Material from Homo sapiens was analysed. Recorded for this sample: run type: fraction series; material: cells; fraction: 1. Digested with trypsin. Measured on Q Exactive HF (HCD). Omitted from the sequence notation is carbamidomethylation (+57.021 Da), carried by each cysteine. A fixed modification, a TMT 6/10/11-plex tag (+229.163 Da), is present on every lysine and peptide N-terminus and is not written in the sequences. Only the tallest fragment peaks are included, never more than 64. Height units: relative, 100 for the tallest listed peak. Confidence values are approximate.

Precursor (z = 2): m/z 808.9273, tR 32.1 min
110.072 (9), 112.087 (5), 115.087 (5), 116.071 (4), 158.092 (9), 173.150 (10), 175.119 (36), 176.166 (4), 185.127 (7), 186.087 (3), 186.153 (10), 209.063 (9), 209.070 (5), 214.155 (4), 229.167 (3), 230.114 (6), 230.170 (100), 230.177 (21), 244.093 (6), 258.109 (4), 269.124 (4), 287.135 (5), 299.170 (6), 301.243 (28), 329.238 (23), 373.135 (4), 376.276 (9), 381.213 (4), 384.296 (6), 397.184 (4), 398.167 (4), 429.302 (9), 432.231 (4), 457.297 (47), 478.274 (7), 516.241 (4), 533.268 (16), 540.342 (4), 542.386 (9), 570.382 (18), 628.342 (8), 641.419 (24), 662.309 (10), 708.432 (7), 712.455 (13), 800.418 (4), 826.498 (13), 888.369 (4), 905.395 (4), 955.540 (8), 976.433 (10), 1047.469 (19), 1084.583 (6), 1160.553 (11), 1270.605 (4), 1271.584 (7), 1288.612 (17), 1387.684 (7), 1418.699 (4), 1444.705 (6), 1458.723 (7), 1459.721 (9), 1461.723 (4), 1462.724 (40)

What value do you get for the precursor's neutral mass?
That works out to 1615.840 Da: (m/z − 1.00728) × 2.

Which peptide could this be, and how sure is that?
VQIAANEETQER, probability 0.99

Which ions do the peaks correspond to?
175.119 (y1) | 533.268 (y4) | 662.309 (y5) | 905.395 (y7) | 976.433 (y8) | 1047.469 (y9) | 1160.553 (y10) | 1288.612 (y11) | 329.238 (b1) | 457.297 (b2) | 570.382 (b3) | 641.419 (b4) | 712.455 (b5) | 826.498 (b6) | 955.540 (b7) | 1084.583 (b8) | 158.092 (y1-NH3) | 287.135 (y2-NH3) | 516.241 (y4-NH3) | 888.369 (y7-NH3) | 1270.605 (y11-H2O) | 1271.584 (y11-NH3) | 301.243 (a1) | 429.302 (a2) | 542.386 (a3) | 800.418 (precursor-NH3++) | 185.127 (int IA) | 186.087 (int AN) | 230.114 (int TQ) | 244.093 (int NE) | 258.109 (int QE) | 373.135 (int NEE) | 112.087 (immonium R-NH3) | 230.170 (whole tag)

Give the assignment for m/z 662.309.
Peak at m/z 662.309, assigned y5: the last 5 residues (ETQER), charge 1+.

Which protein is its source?
Nuclear autoantigenic sperm protein (NASP, P49321), residues 456 to 467.

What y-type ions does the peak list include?
y1, y4, y5, y7, y8, y9, y10 and y11.